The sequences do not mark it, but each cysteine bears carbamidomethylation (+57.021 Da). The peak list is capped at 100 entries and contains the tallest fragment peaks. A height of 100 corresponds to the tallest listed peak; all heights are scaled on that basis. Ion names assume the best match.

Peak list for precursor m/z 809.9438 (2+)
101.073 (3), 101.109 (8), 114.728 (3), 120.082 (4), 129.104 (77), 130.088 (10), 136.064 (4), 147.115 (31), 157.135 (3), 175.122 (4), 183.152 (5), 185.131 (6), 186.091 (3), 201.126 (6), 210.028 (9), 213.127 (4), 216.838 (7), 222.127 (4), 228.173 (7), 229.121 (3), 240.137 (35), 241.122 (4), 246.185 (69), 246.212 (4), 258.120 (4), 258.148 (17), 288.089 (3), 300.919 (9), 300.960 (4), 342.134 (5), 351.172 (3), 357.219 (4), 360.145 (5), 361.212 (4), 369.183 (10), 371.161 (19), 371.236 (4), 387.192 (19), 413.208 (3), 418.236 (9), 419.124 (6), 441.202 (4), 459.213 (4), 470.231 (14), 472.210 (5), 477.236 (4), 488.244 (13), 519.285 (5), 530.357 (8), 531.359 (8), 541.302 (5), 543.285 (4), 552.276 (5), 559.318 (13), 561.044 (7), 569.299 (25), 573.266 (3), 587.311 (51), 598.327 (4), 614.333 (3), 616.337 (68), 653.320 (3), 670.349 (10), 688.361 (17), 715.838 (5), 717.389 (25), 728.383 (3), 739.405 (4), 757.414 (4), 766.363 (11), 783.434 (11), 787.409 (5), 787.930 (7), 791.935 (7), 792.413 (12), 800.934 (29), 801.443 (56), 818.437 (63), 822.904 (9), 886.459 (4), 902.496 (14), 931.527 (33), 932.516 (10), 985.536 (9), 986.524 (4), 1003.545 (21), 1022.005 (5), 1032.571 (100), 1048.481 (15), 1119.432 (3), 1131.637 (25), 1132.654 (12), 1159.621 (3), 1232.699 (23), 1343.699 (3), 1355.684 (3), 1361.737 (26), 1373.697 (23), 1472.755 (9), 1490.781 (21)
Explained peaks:
- 147.12: y1 +K
- 246.19: y2 +V
- 361.21: y3 +D
- 418.24: y4 +G
- 519.29: y5 +T
- 616.34: y6 +P
- 717.39: y7 +T
- 818.44: y8 +T
- 931.53: y9 +I
- 1032.57: y10 +T
- 1131.64: y11 +V
- 1232.70: y12 +T
- 1361.74: y13 +E
- 1490.78: y14 +E
- 258.15: b2 +KE
- 387.19: b3 +E
- 488.24: b4 +T
- 587.31: b5 +V
- 688.36: b6 +T
- 801.44: b7 +I
- 902.50: b8 +T
- 1003.55: b9 +T
- 1373.70: b13
- 129.10: y1-H2O
- 130.09: y1-NH3
- 228.17: y2-H2O
- 598.33: y6-H2O
- 240.14: b2-H2O
- 241.12: b2-NH3
- 369.18: b3-H2O
- 470.23: b4-H2O
- 569.30: b5-H2O
- 670.35: b6-H2O
- 783.43: b7-H2O
- 985.54: b9-H2O
- 986.52: b9-NH3
- 1355.68: b13-H2O
- 101.11: a1
- 559.32: a5
- 800.93: prec-H2O^2+
- 201.13: int. TV
- 342.13: int. EET-H2O
- 360.15: int. EET
- 371.16: int. PTGD
- 459.21: int. EETV
Sequence: KEETVTITTPTGDVK
Est. probability: 0.99
Modified residues: none
Theoretical neutral mass: 1617.8461 Da
Share of listed intensity explained: 78%
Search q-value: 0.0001
Neutral mass: 1617.873 Da
Residues whose order the peaks leave open: none

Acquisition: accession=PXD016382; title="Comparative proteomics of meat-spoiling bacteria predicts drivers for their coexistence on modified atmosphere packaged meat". Experimental condition: material: bacterial cells; medium: meat simulation medium; time: exponential growth phase. The peptides result from digestion with trypsin. Note that the data were acquired on Q Exactive HF-X with HCD fragmentation.